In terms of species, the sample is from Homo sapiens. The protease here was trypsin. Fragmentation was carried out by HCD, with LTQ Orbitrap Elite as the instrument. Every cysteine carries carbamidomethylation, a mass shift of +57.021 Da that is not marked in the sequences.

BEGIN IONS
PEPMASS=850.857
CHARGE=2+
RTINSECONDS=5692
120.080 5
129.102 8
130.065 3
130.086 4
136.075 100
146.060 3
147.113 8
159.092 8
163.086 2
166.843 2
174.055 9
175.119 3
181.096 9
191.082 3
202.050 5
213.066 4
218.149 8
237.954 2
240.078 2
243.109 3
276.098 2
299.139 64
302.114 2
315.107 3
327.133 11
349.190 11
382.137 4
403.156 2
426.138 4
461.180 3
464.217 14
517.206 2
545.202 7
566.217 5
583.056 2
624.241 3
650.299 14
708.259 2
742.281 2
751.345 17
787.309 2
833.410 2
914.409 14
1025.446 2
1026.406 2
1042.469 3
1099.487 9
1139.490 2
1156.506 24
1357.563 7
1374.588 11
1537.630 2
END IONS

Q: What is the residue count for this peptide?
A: Its length is 13 residues.

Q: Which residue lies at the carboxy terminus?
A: Lysine [K].

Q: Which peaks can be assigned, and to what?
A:
mz,ion
147.113,y1 +K
218.149,y2 +A
349.190,y3 +M
464.217,y4 +D
650.299,y5 +W
751.345,y6 +T
914.409,y7 +Y
1042.469,y8 +Q
1099.487,y9 +G
1156.506,y10 +G
1374.588,y11 +W(diox)
1537.630,y12 +Y
327.133,b2 +YY
545.202,b3 +W(diox)
787.309,b6 +GGQ
129.102,y1-H2O
130.086,y1-NH3
1025.446,y8-NH3
1139.490,y10-NH3
1357.563,y11-NH3
299.139,a2
517.206,a3
243.109,internal GGQ
276.098,internal W(diox)G
302.114,internal WD
382.137,internal YW(diox)
461.180,internal W(diox)GGQ
136.075,imm(Y)
159.092,imm(W)

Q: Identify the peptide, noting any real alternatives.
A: YYW(diox)GGQYTWDMAK (confidence 90%)